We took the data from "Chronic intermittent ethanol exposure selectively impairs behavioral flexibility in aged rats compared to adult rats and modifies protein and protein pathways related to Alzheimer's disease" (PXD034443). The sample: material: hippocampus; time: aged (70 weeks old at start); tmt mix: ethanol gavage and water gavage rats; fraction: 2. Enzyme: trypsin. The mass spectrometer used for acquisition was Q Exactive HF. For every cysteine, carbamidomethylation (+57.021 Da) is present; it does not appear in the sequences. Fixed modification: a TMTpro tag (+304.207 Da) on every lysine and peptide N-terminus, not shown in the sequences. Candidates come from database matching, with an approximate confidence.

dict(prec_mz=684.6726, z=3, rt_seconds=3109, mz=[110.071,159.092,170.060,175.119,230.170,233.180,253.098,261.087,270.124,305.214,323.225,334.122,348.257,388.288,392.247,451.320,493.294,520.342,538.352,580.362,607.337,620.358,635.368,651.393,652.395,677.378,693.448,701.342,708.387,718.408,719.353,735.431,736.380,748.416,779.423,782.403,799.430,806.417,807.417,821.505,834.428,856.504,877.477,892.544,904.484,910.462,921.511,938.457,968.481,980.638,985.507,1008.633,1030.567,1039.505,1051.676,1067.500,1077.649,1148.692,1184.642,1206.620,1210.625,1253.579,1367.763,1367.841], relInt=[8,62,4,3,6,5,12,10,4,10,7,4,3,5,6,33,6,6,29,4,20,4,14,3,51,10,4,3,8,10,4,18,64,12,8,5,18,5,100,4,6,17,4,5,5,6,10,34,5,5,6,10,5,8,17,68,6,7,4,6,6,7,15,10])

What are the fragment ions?
159.092 [W immonium]; 305.214 [tag ion]; 334.122 [internal WM(+15.99)]; 392.247 [b1]; 451.320 [y1]; 493.294 [b2]; 520.342 [y2-18]; 538.352 [y2]; 607.337 [b3]; 635.368 [y3-17]; 652.395 [y3]; 708.387 [a4]; 719.353 [b4-17]; 735.431 [y4-64]; 736.380 [b4]; 779.423 [a5]; 782.403 [y4-17]; 799.430 [y4]; 807.417 [b5]; 910.462 [a6]; 921.511 [y5-64]; 938.457 [b6]; 968.481 [y5-17]; 985.507 [y5]; 1039.505 [a7]; 1067.500 [b7]; 1253.579 [b8]

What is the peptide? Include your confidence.
1. STNEAMEWM(+15.99)NSK	99%

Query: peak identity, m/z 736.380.
The peak at m/z 736.380 belongs to b4, i.e. the first 4 residues (STNE), charge 1+.

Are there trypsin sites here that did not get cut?
Count: 0.

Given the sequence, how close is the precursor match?
Expected m/z 684.6722; deviation +0.5 ppm.